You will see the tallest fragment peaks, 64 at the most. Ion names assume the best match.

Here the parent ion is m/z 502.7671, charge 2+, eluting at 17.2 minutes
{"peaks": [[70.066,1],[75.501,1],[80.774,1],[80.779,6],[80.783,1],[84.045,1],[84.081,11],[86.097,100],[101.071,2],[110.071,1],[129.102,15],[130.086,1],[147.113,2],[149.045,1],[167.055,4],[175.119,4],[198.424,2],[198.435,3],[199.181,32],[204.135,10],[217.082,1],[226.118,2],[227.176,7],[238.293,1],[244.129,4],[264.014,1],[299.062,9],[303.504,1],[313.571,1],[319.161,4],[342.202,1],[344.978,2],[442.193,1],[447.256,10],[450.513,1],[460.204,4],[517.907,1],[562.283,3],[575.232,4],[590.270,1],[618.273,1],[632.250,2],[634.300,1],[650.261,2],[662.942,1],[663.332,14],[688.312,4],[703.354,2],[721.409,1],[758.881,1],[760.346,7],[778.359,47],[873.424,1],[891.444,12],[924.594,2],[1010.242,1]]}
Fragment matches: 147.113 (y1 +K), 204.135 (y2 +G), 319.161 (y3 +D), 447.256 (y4 +K), 562.283 (y5 +D), 663.332 (y6 +T), 778.359 (y7 +D), 891.444 (y8 +L), 227.176 (b2 +IL), 342.202 (b3 +D), 129.102 (y1-H2O), 130.086 (y1-NH3), 760.346 (y7-H2O), 873.424 (y8-H2O), 199.181 (a2), 217.082 (internal DT), 244.129 (internal DK), 460.204 (internal DTDK), 84.081 (imm K-NH3), 86.097 (imm L/I)
Best candidate: ILDTDKDGK - near certain
Mods: none; Monoisotopic mass: 1003.5186 Da; Precursor mass error: +1.1 ppm; Matched intensity: 80%; Protein match: EF-hand domain-containing protein (A0A5K4FCA5); Species: Schistosoma mansoni

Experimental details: The sample was prepared from Schistosoma mansoni. Sample details: material: esophageal fragment; time: adult, 45 days after mouse infection. Protease for the digest: trypsin.